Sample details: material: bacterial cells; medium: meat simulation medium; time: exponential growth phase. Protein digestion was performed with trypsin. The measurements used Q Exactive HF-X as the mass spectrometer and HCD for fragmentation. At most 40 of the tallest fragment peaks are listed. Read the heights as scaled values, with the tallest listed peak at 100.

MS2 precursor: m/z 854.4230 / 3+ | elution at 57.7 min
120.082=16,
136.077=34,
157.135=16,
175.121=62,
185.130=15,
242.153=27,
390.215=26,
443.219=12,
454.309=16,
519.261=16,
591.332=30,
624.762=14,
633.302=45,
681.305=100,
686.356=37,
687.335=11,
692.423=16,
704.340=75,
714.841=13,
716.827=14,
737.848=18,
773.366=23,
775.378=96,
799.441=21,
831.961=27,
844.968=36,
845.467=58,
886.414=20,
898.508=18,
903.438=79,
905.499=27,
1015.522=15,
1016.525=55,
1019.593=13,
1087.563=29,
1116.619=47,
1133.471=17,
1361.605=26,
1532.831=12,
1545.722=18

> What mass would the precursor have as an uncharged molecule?
A neutral mass of 2560.247 Da follows from (m/z − 1.00728) × 3.

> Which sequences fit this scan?
LPMHTDMSYGLDLALQAANESQR 99%

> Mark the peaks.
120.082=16 unknown,
136.077=34 imm(Y),
157.135=16 internal LA-CO,
175.121=62 y1,
185.130=15 internal LA,
242.153=27 internal LQ,
390.215=26 y3,
443.219=12 y8-H2O²⁺,
454.309=16 unknown,
519.261=16 y4,
591.332=30 unknown,
624.762=14 unknown,
633.302=45 y5,
681.305=100 b12²⁺,
686.356=37 unknown,
687.335=11 unknown,
692.423=16 unknown,
704.340=75 y6,
714.841=13 unknown,
716.827=14 unknown,
737.848=18 b13²⁺,
773.366=23 b14²⁺,
775.378=96 y7,
799.441=21 unknown,
831.961=27 unknown,
844.968=36 unknown,
845.467=58 unknown,
886.414=20 y8-NH3,
898.508=18 unknown,
903.438=79 y8,
905.499=27 unknown,
1015.522=15 unknown,
1016.525=55 y9,
1019.593=13 unknown,
1087.563=29 y10,
1116.619=47 unknown,
1133.471=17 unknown,
1361.605=26 b12,
1532.831=12 unknown,
1545.722=18 b14

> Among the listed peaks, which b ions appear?
b12, b13 and b14.

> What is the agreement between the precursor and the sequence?
Error in ppm: +16.4 (calculated m/z 854.4089).